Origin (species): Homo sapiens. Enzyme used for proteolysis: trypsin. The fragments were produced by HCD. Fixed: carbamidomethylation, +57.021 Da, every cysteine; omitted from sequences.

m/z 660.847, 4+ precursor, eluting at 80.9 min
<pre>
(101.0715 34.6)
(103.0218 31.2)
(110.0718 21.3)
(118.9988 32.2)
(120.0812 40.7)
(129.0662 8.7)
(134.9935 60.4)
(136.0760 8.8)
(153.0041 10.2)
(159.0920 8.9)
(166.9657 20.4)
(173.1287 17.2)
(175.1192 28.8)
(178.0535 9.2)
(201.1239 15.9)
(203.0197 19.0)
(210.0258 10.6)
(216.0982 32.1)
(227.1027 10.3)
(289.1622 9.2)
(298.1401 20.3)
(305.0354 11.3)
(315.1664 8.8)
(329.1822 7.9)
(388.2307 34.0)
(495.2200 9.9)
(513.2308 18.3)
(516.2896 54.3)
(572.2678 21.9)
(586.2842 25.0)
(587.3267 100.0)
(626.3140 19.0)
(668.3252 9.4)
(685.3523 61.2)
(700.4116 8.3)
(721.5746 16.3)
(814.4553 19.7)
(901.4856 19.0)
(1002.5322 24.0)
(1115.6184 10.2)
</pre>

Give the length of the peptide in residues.
24 residues long.

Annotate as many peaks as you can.
175.1192 = y1; 289.1622 = y2; 388.2307 = y3; 516.2896 = y4; 587.3267 = y5; 700.4116 = y6; 814.4553 = y7; 901.4856 = y8; 1002.5322 = y9; 1115.6184 = y10; 201.1239 = b2; 329.1822 = b3; 586.2842 = b5; 685.3523 = b6; 668.3252 = b6-NH3; 173.1287 = a2; 216.0982 = int. SQ; 227.1027 = int. PE; 298.1401 = int. PEA; 315.1664 = int. SNL; 513.2308 = int. PEASQ; 626.3140 = int. PEASQL; 101.0715 = imm Q

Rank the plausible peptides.
ISQEQVPEASQLSQLTSNLAQVNR
Confidence in the match: 99%

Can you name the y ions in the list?
y1, y2, y3, y4, y5, y6, y7, y8, y9 and y10.

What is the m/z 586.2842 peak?
m/z 586.2842 is assigned as b5, that is, the first 5 residues (ISQEQ), charge 1+.

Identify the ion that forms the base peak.
m/z 587.3267 is due to y5, that is, the last 5 residues (AQVNR), charge 1+.

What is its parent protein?
Zinc finger and BTB domain-containing protein 2 (ZBTB2, Q8N680), residues 166 to 189.